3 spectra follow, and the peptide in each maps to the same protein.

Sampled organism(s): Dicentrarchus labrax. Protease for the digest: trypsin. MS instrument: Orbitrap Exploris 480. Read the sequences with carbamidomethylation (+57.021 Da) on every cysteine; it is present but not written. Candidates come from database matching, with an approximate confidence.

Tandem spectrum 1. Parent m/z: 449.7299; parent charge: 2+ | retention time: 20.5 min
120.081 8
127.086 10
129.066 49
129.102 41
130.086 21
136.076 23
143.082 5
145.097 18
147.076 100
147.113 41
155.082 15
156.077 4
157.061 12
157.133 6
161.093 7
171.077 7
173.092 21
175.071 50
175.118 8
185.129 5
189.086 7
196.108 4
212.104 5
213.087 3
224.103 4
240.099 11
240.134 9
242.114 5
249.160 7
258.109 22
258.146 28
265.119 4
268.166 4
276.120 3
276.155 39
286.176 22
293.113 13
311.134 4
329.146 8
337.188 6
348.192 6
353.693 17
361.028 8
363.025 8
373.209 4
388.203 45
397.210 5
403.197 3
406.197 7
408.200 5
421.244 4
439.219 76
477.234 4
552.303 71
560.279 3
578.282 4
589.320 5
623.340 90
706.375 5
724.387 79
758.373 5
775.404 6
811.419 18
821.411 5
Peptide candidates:
1) SSTALYEK, probability 99%
Peak annotations: 147.076: a2, 623.340: y5, 724.387: y6, 439.219: y3, 552.303: y4, 175.071: b2, 129.102: y1-H2O, 147.113: y1, 276.155: y2, 258.146: y2-H2O, 136.076: imm. Y, 258.109: b3-H2O, 286.176: int(TAL), 173.092: int(TA), 130.086: y1-NH3, 811.419: y7, 145.097: int(TA-CO), 353.693: y6-H2O²⁺, 155.082: int(TA-H2O), 293.113: int(YE), 157.061: b2-H2O, 329.146: b4-H2O, 171.077: int(ST-H2O), 189.086: int(ST), 406.197: int(LYE), 161.093: int(ST-CO), 348.192: int(ALY), 157.133: int(AL-CO), 397.210: y7-H2O²⁺, 185.129: int(AL), 706.375: y6-H2O, 265.119: int(YE-CO), 477.234: int(ALYE), 268.166: int(TAL-H2O), 373.209: int(STAL), 276.120: b3

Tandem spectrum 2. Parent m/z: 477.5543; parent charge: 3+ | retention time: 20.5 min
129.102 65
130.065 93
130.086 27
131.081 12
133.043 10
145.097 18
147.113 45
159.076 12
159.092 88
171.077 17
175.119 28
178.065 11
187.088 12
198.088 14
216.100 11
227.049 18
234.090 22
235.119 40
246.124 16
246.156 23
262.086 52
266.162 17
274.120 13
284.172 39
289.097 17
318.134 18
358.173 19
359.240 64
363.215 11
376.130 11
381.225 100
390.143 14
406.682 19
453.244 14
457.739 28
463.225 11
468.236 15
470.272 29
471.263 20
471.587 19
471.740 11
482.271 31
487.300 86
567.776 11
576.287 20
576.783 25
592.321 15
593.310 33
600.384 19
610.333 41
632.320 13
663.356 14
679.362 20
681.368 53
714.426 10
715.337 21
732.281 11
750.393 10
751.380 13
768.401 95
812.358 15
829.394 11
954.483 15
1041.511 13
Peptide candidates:
1) TCQSWSAQTPHK, probability 99%
Peak annotations: 381.225: y3, 768.401: y7, 159.092: imm. W, 129.102: y1-H2O, 681.368: y6, 262.086: b2, 147.113: y1, 610.333: y5, 235.119: int(PH), 284.172: y2, 593.310: y5-NH3, 482.271: y4, 130.086: y1-NH3, 576.783: y10-NH3²⁺, 234.090: a2, 576.287: y10-H2O²⁺, 289.097: int(CQ), 266.162: y2-H2O, 246.124: int(SW-CO), 954.483: y8, 592.321: y5-H2O, 198.088: int(QS-H2O), 663.356: y6-H2O, 390.143: b3, 1041.511: y9, 274.120: int(SW), 751.380: y7-NH3, 159.076: int(SA), 131.081: int(SA-CO), 376.130: int(CQS), 732.281: b6-H2O, 216.100: int(QS), 363.215: y3-H2O, 133.043: imm. C(cam), 750.393: y7-H2O

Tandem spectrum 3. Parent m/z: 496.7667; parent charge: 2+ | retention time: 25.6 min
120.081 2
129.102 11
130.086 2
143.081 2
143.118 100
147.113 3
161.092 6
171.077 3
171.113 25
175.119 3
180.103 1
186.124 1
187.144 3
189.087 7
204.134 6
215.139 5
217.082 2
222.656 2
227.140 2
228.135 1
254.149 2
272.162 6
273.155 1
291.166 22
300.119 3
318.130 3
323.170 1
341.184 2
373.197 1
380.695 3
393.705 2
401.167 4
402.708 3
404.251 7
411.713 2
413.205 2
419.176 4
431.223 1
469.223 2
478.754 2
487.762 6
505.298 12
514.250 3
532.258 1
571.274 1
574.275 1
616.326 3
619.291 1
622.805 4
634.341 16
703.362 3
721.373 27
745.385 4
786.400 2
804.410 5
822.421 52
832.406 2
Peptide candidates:
1) GITSETISGK, probability 99%
Peak annotations: 143.118: a2, 822.421: y8, 721.373: y7, 171.113: b2, 291.166: y3, 634.341: y6, 505.298: y5, 129.102: y1-H2O, 404.251: y4, 189.087: int(TS), 487.762: parent-H2O²⁺, 204.134: y2, 161.092: int(TS-CO), 272.162: b3, 804.410: y8-H2O, 215.139: int(IT), 419.176: int(TSET), 147.113: y1, 300.119: int(TSE-H2O), 171.077: int(TS-H2O), 318.130: int(TSE), 616.326: y6-H2O, 703.362: y7-H2O, 402.708: y8-H2O²⁺, 187.144: int(IT-CO), 341.184: b4-H2O, 130.086: y1-NH3, 411.713: y8²⁺, 254.149: b3-H2O, 217.082: int(SE), 273.155: y3-H2O, 571.274: b6-H2O, 186.124: y2-H2O

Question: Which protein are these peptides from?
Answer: Plasminogen (plg, A0A8C4EPU0).

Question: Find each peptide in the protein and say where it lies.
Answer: SSTALYEK (89-96), TCQSWSAQTPHK (295-306), GITSETISGK (391-400).

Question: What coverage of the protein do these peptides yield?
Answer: 30 of 820 amino acid residues (4%).